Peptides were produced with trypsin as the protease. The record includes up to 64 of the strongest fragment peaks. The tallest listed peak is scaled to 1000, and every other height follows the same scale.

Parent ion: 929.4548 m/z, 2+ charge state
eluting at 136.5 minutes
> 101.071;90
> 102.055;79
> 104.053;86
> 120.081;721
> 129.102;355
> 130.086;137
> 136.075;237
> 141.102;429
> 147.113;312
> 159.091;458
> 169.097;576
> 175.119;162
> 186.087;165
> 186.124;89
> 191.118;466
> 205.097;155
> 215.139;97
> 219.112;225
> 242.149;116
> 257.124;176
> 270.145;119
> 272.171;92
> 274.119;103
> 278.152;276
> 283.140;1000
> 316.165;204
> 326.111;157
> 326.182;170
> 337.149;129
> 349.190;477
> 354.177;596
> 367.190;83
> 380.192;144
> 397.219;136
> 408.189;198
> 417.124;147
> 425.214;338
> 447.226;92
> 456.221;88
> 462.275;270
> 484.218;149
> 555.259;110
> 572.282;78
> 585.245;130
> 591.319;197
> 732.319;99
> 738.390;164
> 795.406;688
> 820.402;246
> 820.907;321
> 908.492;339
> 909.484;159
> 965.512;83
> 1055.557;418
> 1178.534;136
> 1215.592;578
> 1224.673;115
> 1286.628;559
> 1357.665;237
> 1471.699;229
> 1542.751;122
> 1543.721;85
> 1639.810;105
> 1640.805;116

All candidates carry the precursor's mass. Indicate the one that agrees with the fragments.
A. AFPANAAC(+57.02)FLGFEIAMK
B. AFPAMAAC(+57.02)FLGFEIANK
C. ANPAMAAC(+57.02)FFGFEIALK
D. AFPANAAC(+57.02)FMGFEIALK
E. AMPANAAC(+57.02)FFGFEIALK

(A)

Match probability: 99%
Fragment assignments: Imm-E at 102.055; Imm-M at 104.053; Imm-F at 120.081; y1-H2O at 129.102; y1-NH3 at 130.086; internal-PA-CO at 141.102; y1 at 147.113; internal-PA at 169.097; internal-AN at 186.087; a2 at 191.118; internal-GF at 205.097; b2 at 219.112; internal-ANA at 257.124; y2 at 278.152; internal-PAN at 283.140; b3 at 316.165; y3 at 349.190; internal-PANA at 354.177; internal-PANAA at 425.214; internal-LGFE at 447.226; y4 at 462.275; b5-NH3 at 484.218; b6-NH3 at 555.259; b6 at 572.282; internal-PANAAC(+57.02) at 585.245; y5 at 591.319; y6 at 738.390; y7 at 795.406; y15 2+ at 820.402; y15 2+ 13C at 820.907; y8 at 908.492; y9 at 1055.557; y10 at 1215.592; y11 at 1286.628; y12 at 1357.665; y13 at 1471.699; y14 at 1542.751; y15 at 1639.810; y15 13C at 1640.805